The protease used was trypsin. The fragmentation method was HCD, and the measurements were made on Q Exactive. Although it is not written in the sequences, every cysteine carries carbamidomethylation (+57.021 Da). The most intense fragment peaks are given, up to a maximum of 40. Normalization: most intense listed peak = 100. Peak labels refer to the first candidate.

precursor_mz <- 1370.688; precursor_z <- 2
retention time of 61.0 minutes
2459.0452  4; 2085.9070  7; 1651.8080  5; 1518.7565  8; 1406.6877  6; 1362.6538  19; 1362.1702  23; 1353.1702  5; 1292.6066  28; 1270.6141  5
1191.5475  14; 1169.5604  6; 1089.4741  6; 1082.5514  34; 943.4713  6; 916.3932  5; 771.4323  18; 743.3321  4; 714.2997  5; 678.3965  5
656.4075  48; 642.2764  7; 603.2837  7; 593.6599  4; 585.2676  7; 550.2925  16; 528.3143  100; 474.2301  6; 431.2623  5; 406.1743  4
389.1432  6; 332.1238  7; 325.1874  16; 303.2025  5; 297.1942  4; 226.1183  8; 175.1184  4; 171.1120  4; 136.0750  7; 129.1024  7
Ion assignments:
129.10: y1-H2O
136.08: immonium Y
171.11: internal GL
226.12: internal PGA
303.20: y3
325.19: internal PGAV
332.12: b3-NH3
389.14: b4-NH3
406.17: b4
431.26: y5
528.31: y6
603.28: b6-NH3
656.41: y7
771.43: y8
943.47: y10
1191.55: y12
1292.61: y13
1362.17: prec-NH3++
1518.76: y15
Sequence: QGYGLTETTSAILITPEGDDKPGAVGK plus a sodium ion in place of a proton (+21.982 Da), site not determined
How sure: weak
Other contenders: none close